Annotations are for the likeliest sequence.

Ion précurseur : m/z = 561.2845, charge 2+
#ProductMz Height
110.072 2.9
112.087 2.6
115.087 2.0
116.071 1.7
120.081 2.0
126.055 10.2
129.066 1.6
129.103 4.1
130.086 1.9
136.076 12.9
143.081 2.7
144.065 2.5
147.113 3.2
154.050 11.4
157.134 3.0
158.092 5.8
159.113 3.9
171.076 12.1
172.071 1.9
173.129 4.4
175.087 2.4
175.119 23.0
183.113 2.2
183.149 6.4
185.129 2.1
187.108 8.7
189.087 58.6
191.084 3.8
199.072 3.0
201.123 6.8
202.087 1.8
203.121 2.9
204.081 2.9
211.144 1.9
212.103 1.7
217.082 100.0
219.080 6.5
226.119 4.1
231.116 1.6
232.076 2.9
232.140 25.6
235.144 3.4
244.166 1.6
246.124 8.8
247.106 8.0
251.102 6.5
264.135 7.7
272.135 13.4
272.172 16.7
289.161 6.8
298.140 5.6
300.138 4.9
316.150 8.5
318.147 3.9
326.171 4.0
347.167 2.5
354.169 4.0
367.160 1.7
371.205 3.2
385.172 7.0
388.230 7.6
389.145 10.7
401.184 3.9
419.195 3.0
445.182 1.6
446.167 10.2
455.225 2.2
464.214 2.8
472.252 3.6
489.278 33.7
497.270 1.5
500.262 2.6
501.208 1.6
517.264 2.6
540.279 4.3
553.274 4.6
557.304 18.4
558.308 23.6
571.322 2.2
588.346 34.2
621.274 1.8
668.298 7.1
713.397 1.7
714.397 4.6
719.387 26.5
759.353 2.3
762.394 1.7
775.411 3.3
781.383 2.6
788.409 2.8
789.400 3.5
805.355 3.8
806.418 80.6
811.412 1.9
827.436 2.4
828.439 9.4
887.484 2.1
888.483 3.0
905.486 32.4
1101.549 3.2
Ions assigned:
ion	m/z
imm R-NH3	112.087
y1-NH3	158.092
internal VS-CO	159.113
internal VT-CO	173.129
y1	175.119
internal VT-H2O	183.113
internal VS	187.108
a2	189.087
internal SM-CO	191.084
b2-H2O	199.072
internal VT	201.123
internal MV-CO	203.121
b2	217.082
internal SM	219.080
internal MV	231.116
y2-NH3	272.135
y2	289.161
b3-H2O	298.140
internal VSM-H2O	300.138
b3	316.150
internal VSM	318.147
y3-NH3	371.205
b4-H2O	385.172
y3	388.230
internal SMVT	419.195
y4-NH3	472.252
y4	489.278
y5-NH3	571.322
y5	588.346
y6	719.387
y7-H2O	788.409
y7	806.418
y8-H2O	887.484
y8	905.486
Best hit: SEVSMVTVNR (very high)
PTMs: none; Calculated mass: 1120.5547 Da; Cleavages seen: 8 of 9; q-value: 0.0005

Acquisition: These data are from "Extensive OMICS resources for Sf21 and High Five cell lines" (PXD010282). The study covers Spodoptera frugiperda and Trichoplusia ni. The sample: strain: Sf21; material: cells; extract: tryptic peptides, high pH reversed-phase prefractionated; method: MaxQuant Andromeda peak list, HCD FTMS. The peptides come from proteins digested with trypsin. Multiply charged fragments may be listed at their singly charged m/z, since the data were charge-deconvoluted.